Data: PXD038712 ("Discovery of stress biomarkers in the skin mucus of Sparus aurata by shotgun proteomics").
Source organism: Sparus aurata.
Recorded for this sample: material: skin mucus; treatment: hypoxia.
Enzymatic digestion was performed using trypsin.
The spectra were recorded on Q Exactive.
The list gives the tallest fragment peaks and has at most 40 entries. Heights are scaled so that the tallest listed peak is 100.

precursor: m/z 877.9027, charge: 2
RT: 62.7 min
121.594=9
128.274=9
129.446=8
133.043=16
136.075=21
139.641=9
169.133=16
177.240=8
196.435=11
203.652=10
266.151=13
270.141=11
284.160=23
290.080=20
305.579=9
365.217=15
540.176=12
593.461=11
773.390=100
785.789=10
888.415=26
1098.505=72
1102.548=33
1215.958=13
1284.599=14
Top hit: YSC(+57.02)EITLDPNTANTR (prob. 90%)
Modifications: carbamidomethylation on C3 | Monoisotopic mass: 1753.7941 Da | Mass error: -1.9 ppm | Share of listed intensity explained: 42% | Bonds covered: 4 of 14 | Precursor neutral mass: 1753.791 Da | Order not fixed by the main ion series: Y1-E4, T6-L7, P9-R15
Annotated peaks:
773.390 y7
1102.548 y10
888.415 y8
136.075 imm. Y
133.043 imm. C(cam)
540.176 b4